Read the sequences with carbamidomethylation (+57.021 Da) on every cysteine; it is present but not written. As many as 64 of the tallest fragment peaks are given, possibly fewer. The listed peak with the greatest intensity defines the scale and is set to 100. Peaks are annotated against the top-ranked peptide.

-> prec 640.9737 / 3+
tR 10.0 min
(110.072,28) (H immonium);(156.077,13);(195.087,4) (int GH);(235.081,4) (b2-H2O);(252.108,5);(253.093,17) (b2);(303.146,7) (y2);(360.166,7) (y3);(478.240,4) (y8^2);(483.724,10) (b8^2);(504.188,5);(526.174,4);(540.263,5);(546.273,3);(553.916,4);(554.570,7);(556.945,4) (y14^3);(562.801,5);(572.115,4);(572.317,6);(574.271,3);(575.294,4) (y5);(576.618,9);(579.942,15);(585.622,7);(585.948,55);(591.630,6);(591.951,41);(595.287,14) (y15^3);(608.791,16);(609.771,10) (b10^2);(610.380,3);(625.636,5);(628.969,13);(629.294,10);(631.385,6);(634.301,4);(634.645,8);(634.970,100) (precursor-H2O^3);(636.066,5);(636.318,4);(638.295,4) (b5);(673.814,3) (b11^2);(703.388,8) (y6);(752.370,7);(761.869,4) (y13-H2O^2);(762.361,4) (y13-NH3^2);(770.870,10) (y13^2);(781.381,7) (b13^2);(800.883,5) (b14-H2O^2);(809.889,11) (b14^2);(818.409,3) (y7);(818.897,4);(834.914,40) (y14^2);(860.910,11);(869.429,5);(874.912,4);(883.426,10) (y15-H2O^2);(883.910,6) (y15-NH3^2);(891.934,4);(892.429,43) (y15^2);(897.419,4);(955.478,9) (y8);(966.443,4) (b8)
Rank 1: HN(+0.98)KQEGRDHDKSKGHF
Reliability: 95%
Chemical formula: C80H121N29O27 | Calculated mass: 1919.8987 Da | Bonds covered: 10 of 15 | Organism: Homo sapiens | Measured neutral mass: 1919.899 Da | Stretches of unproven order: Q4-E5, G6-D8, S12-K13, H15-F16

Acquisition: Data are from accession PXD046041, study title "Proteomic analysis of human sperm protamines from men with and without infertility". The origin of the sample is Homo sapiens. Experimental condition: material: sperm; extract: acid-extracted protamines, gel bands of protamine 1 and 2. Proteins were subjected to digestion with chymotrypsin. For these measurements the instrument was Orbitrap Fusion Lumos.